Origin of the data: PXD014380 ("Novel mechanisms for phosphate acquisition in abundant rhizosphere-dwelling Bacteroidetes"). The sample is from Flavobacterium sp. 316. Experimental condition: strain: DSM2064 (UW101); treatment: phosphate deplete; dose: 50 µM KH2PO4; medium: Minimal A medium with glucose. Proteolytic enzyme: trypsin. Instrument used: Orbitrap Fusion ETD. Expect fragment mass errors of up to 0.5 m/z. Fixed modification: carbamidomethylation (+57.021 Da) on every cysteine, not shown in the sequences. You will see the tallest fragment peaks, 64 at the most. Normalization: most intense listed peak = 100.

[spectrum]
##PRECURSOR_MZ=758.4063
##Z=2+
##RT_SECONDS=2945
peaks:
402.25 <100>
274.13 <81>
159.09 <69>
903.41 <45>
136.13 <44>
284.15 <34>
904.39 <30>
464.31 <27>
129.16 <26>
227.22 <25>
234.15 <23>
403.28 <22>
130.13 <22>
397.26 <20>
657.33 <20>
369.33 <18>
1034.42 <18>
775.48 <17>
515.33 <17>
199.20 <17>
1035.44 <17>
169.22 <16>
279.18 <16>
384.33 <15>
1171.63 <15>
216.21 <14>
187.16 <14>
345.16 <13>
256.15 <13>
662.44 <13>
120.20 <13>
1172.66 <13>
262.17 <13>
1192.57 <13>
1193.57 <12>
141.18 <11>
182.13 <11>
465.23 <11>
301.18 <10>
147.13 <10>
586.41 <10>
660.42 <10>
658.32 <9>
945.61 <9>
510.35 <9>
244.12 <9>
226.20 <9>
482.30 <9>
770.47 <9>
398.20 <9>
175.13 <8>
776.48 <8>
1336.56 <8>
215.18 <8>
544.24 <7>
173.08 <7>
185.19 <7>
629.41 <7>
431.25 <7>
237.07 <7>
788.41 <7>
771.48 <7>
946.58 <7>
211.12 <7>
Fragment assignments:
  147.13 y1 +K
  234.15 y2 +S
  402.25 y4 +PA
  515.33 y5 +I
  662.44 y6 +F
  775.48 y7 +L
  945.61 y9 +GI
  1171.63 y11 +PE
  586.41 y11^2+
  159.09 b2 +TG
  274.13 b3 +D
  345.16 b4 +A
  129.16 y1-H2O
  216.21 y2-H2O
  384.33 y4-H2O
  141.18 b2-H2O
  256.15 b3-H2O
  120.20 imm(F)
  403.28 y4 13C
  776.48 y7 13C
  946.58 y9 13C
  1172.66 y11 13C
Assignment: TGDAPEGILFIPASK
Certainty: 99%
Molecular formula: C69H110N16O22
Calculated mass: 1514.7981 Da
Intensity explained: 46%
Bond coverage: 10 of 14
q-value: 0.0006
Neutral mass: 1514.798 Da
Residues the ladder does not order: T1-G2, P5-E6, G7-I8, P12-A13